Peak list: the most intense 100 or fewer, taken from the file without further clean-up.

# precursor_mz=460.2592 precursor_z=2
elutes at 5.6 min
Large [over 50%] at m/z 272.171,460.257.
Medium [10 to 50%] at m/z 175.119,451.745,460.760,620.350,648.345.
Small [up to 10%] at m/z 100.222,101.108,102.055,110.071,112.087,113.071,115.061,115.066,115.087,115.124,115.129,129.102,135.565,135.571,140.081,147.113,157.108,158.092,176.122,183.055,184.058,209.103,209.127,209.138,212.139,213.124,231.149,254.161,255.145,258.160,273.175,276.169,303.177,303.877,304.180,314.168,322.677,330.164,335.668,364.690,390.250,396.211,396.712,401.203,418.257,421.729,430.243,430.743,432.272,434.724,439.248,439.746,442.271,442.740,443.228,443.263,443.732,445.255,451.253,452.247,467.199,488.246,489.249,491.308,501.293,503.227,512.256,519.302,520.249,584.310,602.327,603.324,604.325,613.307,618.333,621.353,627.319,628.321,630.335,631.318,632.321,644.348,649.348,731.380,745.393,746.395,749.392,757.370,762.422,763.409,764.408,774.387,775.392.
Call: KFRSEPR, probability 0.99
Formula: C40H66N14O11; Precursor error: +0.3 ppm; Explained intensity: 89%; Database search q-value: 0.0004; Species: Homo sapiens; Measured neutral mass: 918.504 Da; Stretches of unproven order: none
Peak annotations: 460.257 (p^2+), 272.171 (y2), 648.345 (b5), 460.760 (p^2+ 13C), 451.745 (p-17^2+), 620.350 (a5), 175.119 (y1), 649.348 (b5 13C), 774.387 (y6-17), 273.175 (y2 13C), 452.247 (p-17^2+ 13C), 255.145 (y2-17), 631.318 (b5-17), 488.246 (y4), 621.353 (a5 13C), 519.302 (b4), 396.211 (y6^2+), 112.087 (R-17 immonium), 432.272 (b3), 451.253 (p-18^2+), 630.335 (b5-18), 627.319 (y5-17), 254.161 (y2-18), 745.393 (b6), 157.108 (y1-18), 632.321 (b5-17 13C), 322.677 (y5^2+), 176.122 (y1 13C), 158.092 (y1-17), 775.392 (y6-17 13C), 491.308 (a4), 501.293 (b4-18), 396.712 (y6^2+ 13C), 258.160 (b2-18), 746.395 (b6 13C), 520.249 (FRSE internal), 364.690 (b6-17^2+), 276.169 (b2), 644.348 (y5), 489.249 (y4 13C), 628.321 (y5-17 13C), 102.055 (E immonium), 101.108 (a1)

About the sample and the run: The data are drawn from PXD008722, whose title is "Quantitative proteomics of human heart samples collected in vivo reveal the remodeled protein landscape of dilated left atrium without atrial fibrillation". Sample source (organism): Homo sapiens. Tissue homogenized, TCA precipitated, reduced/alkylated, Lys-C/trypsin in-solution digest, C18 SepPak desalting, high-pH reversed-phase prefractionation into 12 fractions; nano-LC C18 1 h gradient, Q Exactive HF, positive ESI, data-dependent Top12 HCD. Experimental condition: material: right atrium biopsy; clinical group: mitral valve regurgitation; fraction: 11. Digest: trypsin. These are HCD spectra.